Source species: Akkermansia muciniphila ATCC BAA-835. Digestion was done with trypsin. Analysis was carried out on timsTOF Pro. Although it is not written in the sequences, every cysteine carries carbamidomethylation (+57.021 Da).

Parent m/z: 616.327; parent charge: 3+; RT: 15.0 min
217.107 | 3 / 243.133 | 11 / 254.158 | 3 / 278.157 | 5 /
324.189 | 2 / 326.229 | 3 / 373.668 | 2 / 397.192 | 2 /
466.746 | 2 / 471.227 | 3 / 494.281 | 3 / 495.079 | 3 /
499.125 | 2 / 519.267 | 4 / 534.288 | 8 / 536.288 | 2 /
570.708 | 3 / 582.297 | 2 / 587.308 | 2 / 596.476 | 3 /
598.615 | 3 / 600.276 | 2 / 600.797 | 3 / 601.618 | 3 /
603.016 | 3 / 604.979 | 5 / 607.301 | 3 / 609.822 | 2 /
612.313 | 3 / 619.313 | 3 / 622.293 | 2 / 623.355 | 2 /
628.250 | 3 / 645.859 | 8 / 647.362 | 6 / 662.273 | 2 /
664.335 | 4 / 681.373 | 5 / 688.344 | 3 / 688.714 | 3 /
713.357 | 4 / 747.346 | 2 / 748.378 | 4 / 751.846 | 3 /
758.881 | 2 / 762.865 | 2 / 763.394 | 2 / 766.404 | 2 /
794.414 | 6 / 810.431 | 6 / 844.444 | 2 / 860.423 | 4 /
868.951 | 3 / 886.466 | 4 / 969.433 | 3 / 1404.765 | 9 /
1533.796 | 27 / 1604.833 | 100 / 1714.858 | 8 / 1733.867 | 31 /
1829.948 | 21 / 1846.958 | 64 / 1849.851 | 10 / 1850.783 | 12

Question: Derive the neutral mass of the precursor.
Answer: Neutral mass = 3 × (m/z − 1.00728) = 1845.959 Da.

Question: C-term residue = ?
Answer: K, that is, lysine.

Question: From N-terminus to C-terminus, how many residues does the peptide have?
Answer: Residue count: 16.

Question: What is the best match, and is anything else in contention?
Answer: LEAENRPLNYLTGQTK
Posterior probability: 99%

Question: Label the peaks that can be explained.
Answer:
b2+ 243.133
RP internal 254.158
y6++ 324.189
b7-NH3++ 397.192
AENR internal 471.227
b9++ 519.267
y5+ 534.288
b10++ 600.797
y11++ 645.859
y6+ 647.362
b6+ 713.357
y13-NH3++ 758.881
y14-NH3++ 794.414
y7+ 810.431
y12+ 1404.765
y13+ 1533.796
y14+ 1604.833
y15+ 1733.867
p+ 1846.958